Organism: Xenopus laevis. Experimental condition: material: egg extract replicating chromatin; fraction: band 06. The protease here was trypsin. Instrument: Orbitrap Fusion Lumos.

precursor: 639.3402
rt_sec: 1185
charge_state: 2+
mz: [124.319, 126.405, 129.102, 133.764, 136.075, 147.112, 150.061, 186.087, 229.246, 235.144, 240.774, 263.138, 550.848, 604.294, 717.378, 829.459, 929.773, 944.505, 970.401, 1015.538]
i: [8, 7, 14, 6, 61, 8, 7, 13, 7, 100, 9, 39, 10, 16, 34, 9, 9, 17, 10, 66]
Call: YVANIIQEEAK
Reliability: almost certain
Also possible: none in contention
Molecular formula: C57H92N14O19; Calculated mass: 1276.6663 Da; Precursor error: -0.4 ppm; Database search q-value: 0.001; Observed mass: 1276.666 Da; Order not shown by the fragments: Y1-V2, N4-I5, Q7-A10
Annotation: 129.102: y1-H2O | 136.075: imm. Y | 147.112: y1 | 186.087: AN internal | 235.144: a2 | 263.138: b2 | 604.294: y5 | 717.378: y6 | 944.505: y8 | 1015.538: y9